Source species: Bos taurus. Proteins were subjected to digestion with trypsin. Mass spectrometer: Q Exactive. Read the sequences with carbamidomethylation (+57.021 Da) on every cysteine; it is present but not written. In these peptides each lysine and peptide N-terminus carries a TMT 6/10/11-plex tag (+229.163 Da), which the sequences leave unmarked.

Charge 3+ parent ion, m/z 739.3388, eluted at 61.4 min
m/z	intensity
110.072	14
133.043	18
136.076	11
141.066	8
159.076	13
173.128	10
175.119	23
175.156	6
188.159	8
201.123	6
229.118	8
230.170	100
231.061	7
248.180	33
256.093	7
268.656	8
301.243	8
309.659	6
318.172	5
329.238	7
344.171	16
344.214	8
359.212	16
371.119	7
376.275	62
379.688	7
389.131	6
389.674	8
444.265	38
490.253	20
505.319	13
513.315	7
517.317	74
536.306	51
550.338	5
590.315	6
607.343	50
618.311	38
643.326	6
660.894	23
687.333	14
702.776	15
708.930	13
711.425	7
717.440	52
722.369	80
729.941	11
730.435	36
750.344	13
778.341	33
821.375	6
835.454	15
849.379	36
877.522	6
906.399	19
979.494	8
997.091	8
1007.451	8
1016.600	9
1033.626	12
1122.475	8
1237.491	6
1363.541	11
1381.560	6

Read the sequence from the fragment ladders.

Precursor (3+) at m/z 739.3388: neutral mass 2214.995 Da.

y ions, from the C-terminus, starting at water plus a proton (19.018):
y1 376.275: +357.257 = K(+229.16)
y2 536.306: +160.031 = C(+57.02)
y3 607.343: +71.037 = A
y4 722.369: +115.026 = D
y5 835.454: +113.085 = L/I
How far from the last y ion to MH+? 1380.55 = an unassigned stretch

b fragments, read from the N-terminus, starting with one proton (1.007):
b1 359.212: +358.205 = E with the terminal +229.16
b2 490.253: +131.041 = M
b3 618.311: +128.058 = Q
b4 778.341: +160.030 = C(+57.02)
b5 849.379: +71.038 = A
b6 906.399: +57.020 = G
b7 1007.451: +101.052 = T
b8 1122.475: +115.024 = D
b9 1237.491: +115.016 = D
b11 1381.560: +144.069 = a gap (could be G + S, in either order)

From these steps alone: EMQCAGTDD<gap 144.069>LDACK. Mass does not tell L from I, so L stands for either.

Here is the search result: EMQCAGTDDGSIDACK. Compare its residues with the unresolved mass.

144.069 Da is GS, whose residues add up to 144.053.
Peptide mass: 2214.996 Da (calculated).

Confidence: very high, 99%
Labelled peaks:
376.275 y1
536.306 y2
268.656 y2++
607.343 y3
722.369 y4
835.454 y5
359.212 b1
490.253 b2
618.311 b3
778.341 b4
849.379 b5
906.399 b6
1007.451 b7
1122.475 b8
1237.491 b9
1381.560 b11
1363.541 b11-H2O
590.315 a3
750.344 a4
141.066 int. GT-H2O
159.076 int. GT
173.128 int. SI-CO
201.123 int. SI
229.118 int. ID
231.061 int. DD
389.131 int. GTDD
133.043 imm C(cam)
230.170 whole tag